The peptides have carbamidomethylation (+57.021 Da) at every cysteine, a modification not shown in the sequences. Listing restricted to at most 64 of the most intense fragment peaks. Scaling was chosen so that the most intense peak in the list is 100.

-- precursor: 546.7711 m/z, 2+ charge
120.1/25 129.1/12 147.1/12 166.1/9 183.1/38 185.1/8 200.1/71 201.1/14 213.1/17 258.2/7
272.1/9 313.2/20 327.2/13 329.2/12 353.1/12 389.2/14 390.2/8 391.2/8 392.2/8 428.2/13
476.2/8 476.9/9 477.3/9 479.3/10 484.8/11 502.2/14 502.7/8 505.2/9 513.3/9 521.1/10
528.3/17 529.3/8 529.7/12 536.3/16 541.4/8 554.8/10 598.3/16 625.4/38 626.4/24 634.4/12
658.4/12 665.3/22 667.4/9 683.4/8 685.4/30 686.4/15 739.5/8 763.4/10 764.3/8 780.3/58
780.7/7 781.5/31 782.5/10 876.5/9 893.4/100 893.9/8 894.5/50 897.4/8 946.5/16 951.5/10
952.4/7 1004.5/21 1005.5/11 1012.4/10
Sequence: AQLDEFNQK (firm)
PTMs: none; Formula: C47H73N13O17; Monoisotopic mass: 1091.5247 Da; Precursor error: +2.7 ppm; Explained intensity: 43%; Cleavages seen: 6 of 8; Protein match: Citrate synthase (Nmar_1099, A9A4L7); Protein's organism: Nitrosopumilus maritimus
Peak identities:
120.1	imm(F)
129.1	y1-H2O
147.1	y1
183.1	b2-NH3
200.1	b2
258.2	y2-NH3
313.2	b3
389.2	y3
428.2	b4
536.3	y4
665.3	y5
780.3	y6
893.4	y7
946.5	b8
1004.5	y8-NH3
1005.5	y8-NH3 iso1

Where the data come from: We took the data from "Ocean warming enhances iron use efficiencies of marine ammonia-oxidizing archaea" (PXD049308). Organism of origin: Nitrosopumilus maritimus SCM1. Conditions of this sample: strain: SCM1; material: whole cells; medium: trace metal clean medium with 1 mM ammonia. Protease for the digest: trypsin. Spectrometer: Orbitrap Fusion. Fragment tolerance: 0.5 m/z.